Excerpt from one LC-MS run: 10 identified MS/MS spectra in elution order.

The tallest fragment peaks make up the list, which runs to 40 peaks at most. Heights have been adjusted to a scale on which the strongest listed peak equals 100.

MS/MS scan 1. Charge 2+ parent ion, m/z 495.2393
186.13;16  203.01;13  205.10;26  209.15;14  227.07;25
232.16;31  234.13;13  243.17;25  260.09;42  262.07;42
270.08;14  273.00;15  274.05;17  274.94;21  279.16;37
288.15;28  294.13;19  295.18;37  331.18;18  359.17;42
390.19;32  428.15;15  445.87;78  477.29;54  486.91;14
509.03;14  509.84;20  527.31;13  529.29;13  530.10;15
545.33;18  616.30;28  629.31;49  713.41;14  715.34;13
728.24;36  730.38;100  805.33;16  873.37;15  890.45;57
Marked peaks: a2 (232.16), b2 (260.09), y2 (262.07), y3 (359.17), b4-NH3 or y4-H2O (428.15), y8++ or y4 (445.87), y5-H2O or b5-NH3 (527.31), y5 (545.33), y6 (616.30), y7-NH3 (713.41), b7 (728.24), y7 (730.38), y8-NH3 (873.37), y8 (890.45)
Proposed peptides:
* VC[+57.0215]NAVSPDK 99%
Theoretical neutral mass: 988.4648 Da; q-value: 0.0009; Protein match: Bifunctional methylenetetrahydrofolate dehydrogenase/cyclohydrolase, mitochondrial (Mthfd2, P18155); Position in protein: 144-152; Protein's organism: Mus musculus

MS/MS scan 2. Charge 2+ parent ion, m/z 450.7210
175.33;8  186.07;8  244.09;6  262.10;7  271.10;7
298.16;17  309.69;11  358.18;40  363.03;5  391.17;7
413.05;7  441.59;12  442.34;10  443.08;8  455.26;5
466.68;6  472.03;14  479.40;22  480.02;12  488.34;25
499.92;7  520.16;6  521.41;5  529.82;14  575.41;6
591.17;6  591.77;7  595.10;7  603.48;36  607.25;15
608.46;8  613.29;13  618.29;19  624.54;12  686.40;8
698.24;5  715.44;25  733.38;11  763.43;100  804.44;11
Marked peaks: y1 (175.33), b2 (298.16), b3 (413.05), precursor-H2O++ (441.59), y4 (488.34), y5 (603.48), b5 (613.29), y6 (763.43)
Proposed peptides:
* HC[+57.0215]DSILR 99%
Theoretical neutral mass: 899.4283 Da; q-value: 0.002; Protein match: Bromodomain-containing protein 3 (Brd3, Q8K2F0); Position in protein: 313-319; Protein's organism: Mus musculus

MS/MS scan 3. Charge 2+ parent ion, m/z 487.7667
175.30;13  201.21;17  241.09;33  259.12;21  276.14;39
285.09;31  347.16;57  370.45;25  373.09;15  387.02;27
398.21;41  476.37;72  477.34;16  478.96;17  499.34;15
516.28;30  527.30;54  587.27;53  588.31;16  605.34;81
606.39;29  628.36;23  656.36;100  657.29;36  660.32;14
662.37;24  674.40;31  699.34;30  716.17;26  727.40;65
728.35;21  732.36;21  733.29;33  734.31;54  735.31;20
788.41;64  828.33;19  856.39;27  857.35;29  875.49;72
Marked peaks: y4++ (259.12), precursor-H2O++ (478.96), y4-NH3 (499.34), y4 (516.28), y5 (587.27), y6 (674.40), y7 (788.41), y8 (875.49)
Proposed peptides:
* VSNSAEVIR 99%
Theoretical neutral mass: 973.5193 Da; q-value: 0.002; Protein match: DNA repair protein XRCC4 (Xrcc4, Q924T3); Position in protein: 116-124; Protein's organism: Mus musculus

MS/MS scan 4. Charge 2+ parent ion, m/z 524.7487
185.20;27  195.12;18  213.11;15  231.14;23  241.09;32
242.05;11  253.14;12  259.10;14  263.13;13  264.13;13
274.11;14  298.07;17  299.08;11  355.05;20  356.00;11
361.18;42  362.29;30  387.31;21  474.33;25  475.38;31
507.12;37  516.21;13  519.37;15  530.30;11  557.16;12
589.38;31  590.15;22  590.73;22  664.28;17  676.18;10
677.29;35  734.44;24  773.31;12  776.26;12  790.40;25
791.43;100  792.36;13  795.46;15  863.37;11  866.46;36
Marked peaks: a2 (231.14), b2-H2O (241.09), b2 (259.10), y2 (274.11), b3-H2O (298.07), b4-H2O (355.05), y3 (361.18), y4 (474.33), b6-H2O (557.16), y5 (589.38), y8 (790.40)
Proposed peptides:
* EEGGSDLSVR 99%
Theoretical neutral mass: 1047.4833 Da; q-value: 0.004; Protein match: G1/S-specific cyclin-E1 (Ccne1, Q61457); Position in protein: 15-24; Protein's organism: Mus musculus

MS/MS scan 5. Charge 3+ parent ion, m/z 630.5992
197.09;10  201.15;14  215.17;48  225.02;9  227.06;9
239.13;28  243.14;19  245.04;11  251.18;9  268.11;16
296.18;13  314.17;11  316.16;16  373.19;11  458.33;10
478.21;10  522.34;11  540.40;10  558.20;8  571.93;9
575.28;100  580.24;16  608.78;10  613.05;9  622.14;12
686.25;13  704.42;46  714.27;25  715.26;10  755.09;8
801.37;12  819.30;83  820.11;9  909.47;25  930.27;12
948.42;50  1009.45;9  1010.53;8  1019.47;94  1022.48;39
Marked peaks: b2-NH3 (197.09), y3 (373.19), b4 (458.33), b6 (686.25), y6 (714.27), y6 M+1 (715.26), y7 (801.37)
Proposed peptides:
* RGEDIDC[+57.0215]DQSPEDPEK 90%
Theoretical neutral mass: 1888.7745 Da; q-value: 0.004; Protein match: Bromodomain PHD finger transcription factor (Bptf, A2A654); Position in protein: 576-591; Protein's organism: Mus musculus

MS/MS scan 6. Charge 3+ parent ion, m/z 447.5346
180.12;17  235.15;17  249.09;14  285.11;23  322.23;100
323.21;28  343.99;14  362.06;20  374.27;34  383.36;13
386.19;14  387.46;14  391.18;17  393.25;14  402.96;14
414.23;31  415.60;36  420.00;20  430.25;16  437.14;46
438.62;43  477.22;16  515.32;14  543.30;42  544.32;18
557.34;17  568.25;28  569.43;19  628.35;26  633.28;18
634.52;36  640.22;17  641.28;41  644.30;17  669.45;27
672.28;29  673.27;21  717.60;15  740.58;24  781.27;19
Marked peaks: b2 (285.11), y2 (322.23), a3 (386.19), b6++ (387.46), b3 (414.23), y3 (437.14), b4 (543.30), b4 M+1 (544.32), y4 (568.25), y5 (669.45), b5 (672.28)
Proposed peptides:
* RQEEETMDFR 99%
Theoretical neutral mass: 1339.5827 Da; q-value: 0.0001; Protein match: RAC-alpha serine/threonine-protein kinase (Akt1, P31750); Position in protein: 112-121; Protein's organism: Mus musculus

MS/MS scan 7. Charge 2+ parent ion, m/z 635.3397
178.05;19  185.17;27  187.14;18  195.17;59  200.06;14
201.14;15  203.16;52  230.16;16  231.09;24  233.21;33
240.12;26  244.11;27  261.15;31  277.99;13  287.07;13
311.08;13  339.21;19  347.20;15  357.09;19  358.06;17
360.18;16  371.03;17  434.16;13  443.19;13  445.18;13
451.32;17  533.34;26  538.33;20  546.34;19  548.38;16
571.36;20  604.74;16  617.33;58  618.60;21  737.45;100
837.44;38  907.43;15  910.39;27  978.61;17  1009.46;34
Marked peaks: b2 (195.17), b5 (434.16), b6 (533.34), y11++ (538.33), b12++ (548.38), y7 (737.45), y9 (907.43), y10 (978.61)
Proposed peptides:
* GHPAAVPGPDVPR 99%
Theoretical neutral mass: 1268.6626 Da; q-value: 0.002; Protein match: Melanoma-associated antigen E1 (Magee1, Q6PCZ4); Position in protein: 25-37; Protein's organism: Mus musculus

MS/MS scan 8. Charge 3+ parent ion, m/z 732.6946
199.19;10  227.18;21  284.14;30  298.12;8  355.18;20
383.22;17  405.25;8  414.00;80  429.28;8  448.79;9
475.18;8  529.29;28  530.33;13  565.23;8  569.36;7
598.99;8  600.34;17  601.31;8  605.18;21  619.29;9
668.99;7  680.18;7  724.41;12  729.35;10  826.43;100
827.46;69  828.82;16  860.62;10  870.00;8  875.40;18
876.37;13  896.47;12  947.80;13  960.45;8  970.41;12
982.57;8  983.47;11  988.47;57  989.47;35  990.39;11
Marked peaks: b2-NH3 (199.19), y8++ (414.00), y5 (529.29), y5 M+1 (530.33), b11-H2O++ (598.99), y6 (600.34), y6 M+1 (601.31), y12++ (605.18), y7 (729.35), y8 (826.43), y8 M+1 (827.46), y17-H2O++ (860.62), b8 (875.40), b8 M+1 (876.37), a9 (960.45), b9-H2O (970.41), y10 (982.57), b9 (988.47), b9 M+1 (989.47)
Proposed peptides:
* KSDQEGTELPEGVPEAPGIDK 90%
Theoretical neutral mass: 2195.0594 Da; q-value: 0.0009; Protein match: DNA-directed RNA polymerase I subunit RPA1 (Polr1a, O35134); Position in protein: 234-254; Protein's organism: Mus musculus

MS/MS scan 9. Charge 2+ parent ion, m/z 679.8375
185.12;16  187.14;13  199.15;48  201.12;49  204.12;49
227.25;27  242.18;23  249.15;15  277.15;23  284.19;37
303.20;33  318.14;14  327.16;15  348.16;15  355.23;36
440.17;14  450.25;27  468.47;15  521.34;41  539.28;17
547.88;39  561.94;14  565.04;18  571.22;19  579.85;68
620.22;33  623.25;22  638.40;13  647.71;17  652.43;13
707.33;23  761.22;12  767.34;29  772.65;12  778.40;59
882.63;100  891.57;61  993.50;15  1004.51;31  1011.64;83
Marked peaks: b2 (187.14), b3 (284.19), a4 (327.16), b4 (355.23), b6 (539.28), y5 (620.22), b7 (652.43), y6 (707.33), y9 (1004.51)
Proposed peptides:
* GEPAPSLSSRDSR 95%
Theoretical neutral mass: 1357.6586 Da; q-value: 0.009; Protein match: mRNA decay activator protein ZFP36L1 (Zfp36l1, P23950); Position in protein: 73-85; Protein's organism: Mus musculus

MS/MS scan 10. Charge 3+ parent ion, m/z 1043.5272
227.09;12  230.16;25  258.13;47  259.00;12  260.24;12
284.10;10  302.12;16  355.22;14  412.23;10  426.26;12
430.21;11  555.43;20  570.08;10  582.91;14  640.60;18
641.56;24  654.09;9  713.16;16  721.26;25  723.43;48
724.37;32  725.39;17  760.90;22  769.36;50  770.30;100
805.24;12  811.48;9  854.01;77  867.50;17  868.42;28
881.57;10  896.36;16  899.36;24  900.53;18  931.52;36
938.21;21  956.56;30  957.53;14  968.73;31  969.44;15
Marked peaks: y3-H2O (355.22), y4-H2O (412.23), y4 (430.21), b6 (555.43), y7 (723.43), b16++ (760.90), y15++ (769.36), b9 (770.30), y16++ (805.24), y9 (867.50), b10 (899.36), b10 M+1 (900.53), b11 (956.56), b11 M+1 (957.53), y10 (968.73)
Proposed peptides:
* VPMAGVGGTEGPEQLPAPC[+57.0215]PSQTGSPPVGLIK 90%
Theoretical neutral mass: 3127.5682 Da; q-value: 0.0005; Protein match: Ataxin-2-like protein (Atxn2l, Q7TQH0); Position in protein: 613-644; Protein's organism: Mus musculus

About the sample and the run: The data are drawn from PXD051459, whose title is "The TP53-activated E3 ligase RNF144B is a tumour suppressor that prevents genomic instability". Sample from Mus musculus. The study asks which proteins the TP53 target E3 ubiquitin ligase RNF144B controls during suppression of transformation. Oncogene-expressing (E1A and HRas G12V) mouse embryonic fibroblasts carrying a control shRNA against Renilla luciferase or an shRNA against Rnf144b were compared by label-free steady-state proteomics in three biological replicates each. The sample was digested using trypsin. Fragmentation: HCD; instrument: Orbitrap Eclipse. The fragment scans are low resolution (about ±0.5 m/z).